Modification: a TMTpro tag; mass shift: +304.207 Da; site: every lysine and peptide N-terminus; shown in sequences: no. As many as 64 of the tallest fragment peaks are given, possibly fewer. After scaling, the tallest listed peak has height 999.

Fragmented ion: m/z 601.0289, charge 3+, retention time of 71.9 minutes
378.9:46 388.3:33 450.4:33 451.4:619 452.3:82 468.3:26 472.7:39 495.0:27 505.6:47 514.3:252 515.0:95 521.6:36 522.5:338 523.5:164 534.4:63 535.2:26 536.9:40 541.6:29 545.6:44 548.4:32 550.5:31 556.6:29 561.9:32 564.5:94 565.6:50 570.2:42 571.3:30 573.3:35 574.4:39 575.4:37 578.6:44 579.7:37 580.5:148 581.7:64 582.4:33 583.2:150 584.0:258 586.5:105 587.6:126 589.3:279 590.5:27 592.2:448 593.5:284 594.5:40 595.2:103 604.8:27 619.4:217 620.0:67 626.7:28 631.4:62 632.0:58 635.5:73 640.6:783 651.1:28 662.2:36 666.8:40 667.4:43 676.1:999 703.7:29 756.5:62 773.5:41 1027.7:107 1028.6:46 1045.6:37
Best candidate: EILLNGTYAAK
Est. probability: 0.99
Alternatives: nothing close
PTMs: only the fixed ones | Chemical formula: C70[13C]14H139N15[15N]4O23 | Theoretical neutral mass: 1800.0642 Da | Share of listed intensity explained: 48% | Observed mass: 1800.065 Da
Fragment assignments: 451.4: y1, 452.3: y1 M+1, 515.0: y7 2+, 522.5: y2, 593.5: y3, 594.5: y3 M+1, 595.2: prec-H2O 3+, 640.6: b9 2+, 676.1: b10 2+, 756.5: y4, 773.5: b4, 1027.7: b7-H2O, 1045.6: b7

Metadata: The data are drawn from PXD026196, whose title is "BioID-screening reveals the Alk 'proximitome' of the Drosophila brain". Species sampled: Drosophila melanogaster. Sample details: material: larval brain; extract: streptavidin pull-down of biotinylated proteins. The peptides come from proteins digested with trypsin. The fragmentation method was CID, and the measurements were made on Orbitrap Fusion Lumos. The fragment scans are low resolution (about ±0.5 m/z).